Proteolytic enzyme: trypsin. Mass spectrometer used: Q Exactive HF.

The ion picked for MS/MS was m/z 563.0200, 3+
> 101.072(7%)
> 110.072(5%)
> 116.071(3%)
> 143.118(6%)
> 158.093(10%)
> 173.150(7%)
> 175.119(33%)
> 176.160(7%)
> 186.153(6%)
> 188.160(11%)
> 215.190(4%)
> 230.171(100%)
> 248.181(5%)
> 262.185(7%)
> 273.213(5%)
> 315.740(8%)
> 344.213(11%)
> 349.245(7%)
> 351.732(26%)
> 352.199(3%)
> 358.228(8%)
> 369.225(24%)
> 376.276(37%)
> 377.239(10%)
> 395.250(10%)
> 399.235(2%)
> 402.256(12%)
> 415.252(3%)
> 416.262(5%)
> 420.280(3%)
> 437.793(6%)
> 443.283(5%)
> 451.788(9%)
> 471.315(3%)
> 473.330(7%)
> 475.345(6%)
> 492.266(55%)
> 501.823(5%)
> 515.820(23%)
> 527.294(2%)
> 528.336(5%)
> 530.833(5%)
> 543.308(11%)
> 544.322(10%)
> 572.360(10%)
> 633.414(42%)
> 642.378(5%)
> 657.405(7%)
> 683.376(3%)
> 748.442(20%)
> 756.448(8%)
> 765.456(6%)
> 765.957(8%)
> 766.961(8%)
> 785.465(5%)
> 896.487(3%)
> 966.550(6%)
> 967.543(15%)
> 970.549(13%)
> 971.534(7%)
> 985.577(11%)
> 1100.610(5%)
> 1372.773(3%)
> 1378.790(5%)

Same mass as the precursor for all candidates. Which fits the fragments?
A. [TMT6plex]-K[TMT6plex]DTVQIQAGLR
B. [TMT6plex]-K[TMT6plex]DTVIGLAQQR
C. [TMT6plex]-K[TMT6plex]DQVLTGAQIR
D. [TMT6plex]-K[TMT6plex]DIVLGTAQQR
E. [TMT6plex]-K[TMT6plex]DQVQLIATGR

Option A, [TMT6plex]-K[TMT6plex]DTVQIQAGLR.

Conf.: good, 90%
Assigned peaks: 101.072 imm Q, 158.093 y1-17, 175.119 y1, 230.171 cleaved tag, 351.732 b2^2, 399.235 y4-17, 402.256 b3^2, 416.262 y4, 451.788 b4^2, 515.820 b5^2, 527.294 y5-17, 544.322 y5, 572.360 b6^2, 657.405 y6, 748.442 b10-17^2, 785.465 y7, 985.577 y9, 1100.610 y10